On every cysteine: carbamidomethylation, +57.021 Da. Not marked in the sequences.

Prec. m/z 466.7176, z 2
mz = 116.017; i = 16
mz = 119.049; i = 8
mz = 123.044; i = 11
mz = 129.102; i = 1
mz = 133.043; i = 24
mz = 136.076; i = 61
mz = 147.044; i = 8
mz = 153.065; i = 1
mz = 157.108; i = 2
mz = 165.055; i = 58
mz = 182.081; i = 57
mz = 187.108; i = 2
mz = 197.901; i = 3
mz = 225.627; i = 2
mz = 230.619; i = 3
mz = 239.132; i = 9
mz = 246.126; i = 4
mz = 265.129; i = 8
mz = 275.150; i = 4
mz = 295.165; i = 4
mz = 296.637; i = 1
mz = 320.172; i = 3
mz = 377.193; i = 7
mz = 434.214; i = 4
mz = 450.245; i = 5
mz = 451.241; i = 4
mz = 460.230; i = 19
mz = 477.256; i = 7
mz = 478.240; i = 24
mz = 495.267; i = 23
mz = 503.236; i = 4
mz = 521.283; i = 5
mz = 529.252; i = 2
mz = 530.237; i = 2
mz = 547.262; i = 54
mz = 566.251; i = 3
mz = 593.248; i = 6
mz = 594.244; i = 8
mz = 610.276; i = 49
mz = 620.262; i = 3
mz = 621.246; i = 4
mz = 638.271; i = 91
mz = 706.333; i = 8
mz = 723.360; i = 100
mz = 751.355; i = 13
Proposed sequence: RYGTCIY 0.98
PTMs: only the fixed ones | Calculated mass: 931.4222 Da | Cleavages seen: 5 of 6 | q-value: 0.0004 | Peptide ends: one end was not made by the enzyme
Peak identities: imm C(cam) (133.04), imm Y (136.08), y1 (182.08), b4-H2O++ (230.62), y2 (295.17), b2 (320.17), b3 (377.19), a4 (450.25), b4-H2O (460.23), b4 (478.24), a5 (610.28), b5-H2O (620.26), b5-NH3 (621.25), b5 (638.27), a6 (723.36), b6 (751.36)

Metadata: Species sampled: Homo sapiens. The sample: material: sputum. The digesting enzyme was trypsin. Source instrument: Q Exactive HF.